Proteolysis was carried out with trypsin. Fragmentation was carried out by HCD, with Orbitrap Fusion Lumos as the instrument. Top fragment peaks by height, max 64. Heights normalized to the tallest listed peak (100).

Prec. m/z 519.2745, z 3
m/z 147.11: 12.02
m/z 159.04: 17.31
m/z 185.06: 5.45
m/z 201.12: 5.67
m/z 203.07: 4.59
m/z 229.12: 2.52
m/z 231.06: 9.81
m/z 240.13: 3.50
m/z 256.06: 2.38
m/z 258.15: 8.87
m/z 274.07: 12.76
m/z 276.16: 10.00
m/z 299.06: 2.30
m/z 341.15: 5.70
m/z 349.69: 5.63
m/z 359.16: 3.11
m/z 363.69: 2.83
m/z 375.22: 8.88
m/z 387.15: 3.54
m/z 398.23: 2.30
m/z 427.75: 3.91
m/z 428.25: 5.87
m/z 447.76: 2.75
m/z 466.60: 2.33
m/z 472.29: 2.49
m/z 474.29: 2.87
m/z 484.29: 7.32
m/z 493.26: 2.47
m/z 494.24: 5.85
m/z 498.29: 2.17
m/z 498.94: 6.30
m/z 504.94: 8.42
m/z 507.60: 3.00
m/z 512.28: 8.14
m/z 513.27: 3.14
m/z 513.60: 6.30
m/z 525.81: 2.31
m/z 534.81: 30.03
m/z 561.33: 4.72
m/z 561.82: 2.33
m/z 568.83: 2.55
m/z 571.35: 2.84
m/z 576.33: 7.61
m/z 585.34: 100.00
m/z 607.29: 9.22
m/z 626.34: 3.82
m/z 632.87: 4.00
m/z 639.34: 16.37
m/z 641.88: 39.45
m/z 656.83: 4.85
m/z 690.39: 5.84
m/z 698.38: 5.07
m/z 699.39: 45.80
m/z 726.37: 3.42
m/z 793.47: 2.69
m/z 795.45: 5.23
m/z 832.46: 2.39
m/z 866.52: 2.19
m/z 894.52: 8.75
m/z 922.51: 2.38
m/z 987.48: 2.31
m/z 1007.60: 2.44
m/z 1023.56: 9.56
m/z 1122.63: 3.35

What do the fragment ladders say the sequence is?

The precursor appears at m/z 519.2745 with charge 3+; its neutral mass is 1554.802 Da.

y ions read from the C-terminal end; the starting point is water plus a proton (19.018):
y1 147.11: +128.09 = K
y2 276.16: +129.05 = E
y3 375.22: +99.06 = V
y4 474.29: +99.07 = V
y5 561.33: +87.04 = S
y6 698.38: +137.05 = H
Delta (MH+ - last y): 857.43 = a gap, not read here

b ions: N-terminus first, starting mass one proton (1.007):
b1 159.04: +158.03 = D with the terminal +43.01
b2 274.07: +115.03 = D
b3 387.15: +113.08 = L/I

Across the two ladders, b 387.15 to the complement of y 698.38: 471.29 = a gap, not read here

What the steps support is [+43.0058]-DDL<471.29>HSVVEK; they leave the rest open. Read L as L or I.

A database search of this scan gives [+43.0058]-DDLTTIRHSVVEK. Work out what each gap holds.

471.29 Da is TTIR, whose residues add up to 471.281.
Peptide mass: 1554.800 Da (calculated).

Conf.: 0.90
Marked peaks:
* 147.11 = y1+
* 159.04 = b1+
* 201.12 = internal DL-CO
* 229.12 = internal DL
* 256.06 = b2-H2O+
* 258.15 = y2-H2O+
* 274.07 = b2+
* 276.16 = y2+
* 349.69 = y6++
* 359.16 = a3+
* 375.22 = y3+
* 387.15 = b3+
* 427.75 = y7++
* 428.25 = y11+++
* 466.60 = y12+++
* 472.29 = internal TTIR
* 474.29 = y4+
* 484.29 = y8++
* 513.27 = precursor-H2O+++
* 513.60 = precursor-NH3+++
* 525.81 = y9-H2O++
* 534.81 = y9++
* 561.33 = y5+
* 576.33 = y10-H2O++
* 585.34 = y10++
* 632.87 = y11-H2O++
* 641.88 = y11++
* 690.39 = y12-H2O++
* 698.38 = y6+
* 699.39 = y12++